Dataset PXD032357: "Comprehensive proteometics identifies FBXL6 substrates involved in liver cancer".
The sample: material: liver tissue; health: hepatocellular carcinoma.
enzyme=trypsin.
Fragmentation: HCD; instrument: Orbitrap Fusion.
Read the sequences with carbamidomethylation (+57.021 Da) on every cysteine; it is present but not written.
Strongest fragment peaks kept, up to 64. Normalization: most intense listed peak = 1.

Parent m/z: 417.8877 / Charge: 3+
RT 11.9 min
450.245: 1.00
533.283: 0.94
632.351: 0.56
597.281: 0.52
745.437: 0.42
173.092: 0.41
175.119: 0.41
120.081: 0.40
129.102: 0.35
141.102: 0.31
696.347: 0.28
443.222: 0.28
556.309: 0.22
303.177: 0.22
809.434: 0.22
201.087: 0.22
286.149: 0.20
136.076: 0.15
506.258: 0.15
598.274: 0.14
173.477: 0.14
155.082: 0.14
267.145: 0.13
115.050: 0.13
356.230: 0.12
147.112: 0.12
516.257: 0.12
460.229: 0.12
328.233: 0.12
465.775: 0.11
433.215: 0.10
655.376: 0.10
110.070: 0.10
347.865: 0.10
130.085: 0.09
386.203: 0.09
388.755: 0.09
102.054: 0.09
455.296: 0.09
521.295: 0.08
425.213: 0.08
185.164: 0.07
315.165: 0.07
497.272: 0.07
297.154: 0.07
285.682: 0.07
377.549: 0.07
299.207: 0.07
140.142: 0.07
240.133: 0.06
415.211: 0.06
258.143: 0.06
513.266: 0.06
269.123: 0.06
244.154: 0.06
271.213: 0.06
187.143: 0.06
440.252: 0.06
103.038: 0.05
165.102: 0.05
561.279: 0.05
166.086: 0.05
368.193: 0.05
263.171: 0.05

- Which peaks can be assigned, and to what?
  175.12 is y1 +R | 303.18 is y2 +Q | 450.25 is y3 +F | 597.28 is y4 +M[Oxidation] | 696.35 is y5 +V | 809.43 is y6 +L | 201.09 is b2 +AE | 443.22 is b3 +K[GG] | 556.31 is b4 +L | 655.38 is b5 +V | 286.15 is y2-NH3 | 433.22 is y3-NH3 | 533.28 is y4-CH4SO | 632.35 is y5-CH4SO | 745.44 is y6-CH4SO | 425.21 is b3-H2O | 173.09 is a2 | 328.23 is internal K[GG]L-CO | 356.23 is internal K[GG]L | 455.30 is internal K[GG]LV | 102.05 is immonium E | 120.08 is immonium F

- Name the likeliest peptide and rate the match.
  AEK[GG]LVM[Oxidation]FQR
Probability correct: 99%

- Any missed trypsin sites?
  Missed sites: 0.

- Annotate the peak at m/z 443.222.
  m/z 443.222 is b3: the first 3 residues (AEK), charge 1+.

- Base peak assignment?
  Peak m/z 450.245 -> y3: the last 3 residues (FQR), charge 1+.

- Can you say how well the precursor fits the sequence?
  The m/z calculates to 417.8887, so the error is -2.3 ppm.